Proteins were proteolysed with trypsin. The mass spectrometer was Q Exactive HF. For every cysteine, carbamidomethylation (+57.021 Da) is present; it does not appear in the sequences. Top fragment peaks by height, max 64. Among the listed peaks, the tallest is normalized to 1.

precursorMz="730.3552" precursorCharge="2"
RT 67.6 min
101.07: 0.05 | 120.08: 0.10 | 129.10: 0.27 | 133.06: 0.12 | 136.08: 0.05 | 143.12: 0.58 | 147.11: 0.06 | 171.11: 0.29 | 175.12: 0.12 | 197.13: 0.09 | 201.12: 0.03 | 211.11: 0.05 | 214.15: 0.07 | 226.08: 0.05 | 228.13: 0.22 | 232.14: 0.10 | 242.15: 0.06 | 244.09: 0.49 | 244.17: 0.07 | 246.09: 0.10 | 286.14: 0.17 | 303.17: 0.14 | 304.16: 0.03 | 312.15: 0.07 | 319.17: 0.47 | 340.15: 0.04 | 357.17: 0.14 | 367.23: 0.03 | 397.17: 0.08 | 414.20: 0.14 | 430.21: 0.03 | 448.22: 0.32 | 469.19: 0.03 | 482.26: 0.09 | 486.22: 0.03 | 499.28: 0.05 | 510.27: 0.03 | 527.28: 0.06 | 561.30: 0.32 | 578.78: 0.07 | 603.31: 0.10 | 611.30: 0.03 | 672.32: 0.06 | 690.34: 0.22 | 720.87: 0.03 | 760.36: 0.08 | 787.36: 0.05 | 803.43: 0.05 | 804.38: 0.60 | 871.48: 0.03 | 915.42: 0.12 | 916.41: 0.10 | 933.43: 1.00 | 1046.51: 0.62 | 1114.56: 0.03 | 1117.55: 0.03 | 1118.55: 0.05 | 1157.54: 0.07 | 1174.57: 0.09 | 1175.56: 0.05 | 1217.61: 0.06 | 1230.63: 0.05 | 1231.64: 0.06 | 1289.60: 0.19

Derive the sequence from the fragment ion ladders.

Given a precursor m/z of 730.3552 and a charge of 2+, the neutral mass equals 1458.696 Da.

The y series goes from the C-terminus, and its starting value is water plus a proton (19.018):
y1 175.12: +156.10 = R
y2 232.14: +57.02 = G
y3 319.17: +87.03 = S
y4 448.22: +129.05 = E
y5 561.30: +113.08 = L/I
y6 690.34: +129.04 = E
y7 804.38: +114.04 = N
y8 933.43: +129.05 = E
y9 1046.51: +113.08 = L/I
y10 1174.57: +128.06 = Q
y11 1289.60: +115.03 = D
Difference between MH+ and the last y ion: 170.10 = a gap that may be A + V, or G + L/I (this step gives no order)

b series, N-terminal end first, starting from the mass of a proton (1.007):
b2 171.11: +170.10 = a gap that may be A + V, or G + L/I (this step gives no order)
b3 286.14: +115.03 = D
b4 414.20: +128.06 = Q
b5 527.28: +113.08 = L/I

Together the steps give <gap 170.10>DQLENELESGR, with each open stretch written as its mass. L is written for L/I.

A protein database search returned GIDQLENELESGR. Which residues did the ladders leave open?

170.10 Da is GI, whose residues add up to 170.106.
Calculated mass 1458.695 Da; observed 1458.696 Da.

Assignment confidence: very strong
Ions assigned: Imm-Q 101.07, a2 143.12, b2 171.11, y1 175.12, int. QL-CO 214.15, y2 232.14, int. QL 242.15, int. DQ 244.09, b3 286.14, y3 319.17, int. IDQ 357.17, b4-NH3 397.17, b4 414.20, y4-H2O 430.21, y4 448.22, int. DQLE 486.22, a5 499.28, b5 527.28, y5 561.30, y10-H2O²⁺ 578.78, y6-H2O 672.32, y6 690.34, y7-NH3 787.36, y7 804.38, y8-H2O 915.42, y8-NH3 916.41, y8 933.43, y9 1046.51, y10-NH3 1157.54, y10 1174.57, y11 1289.60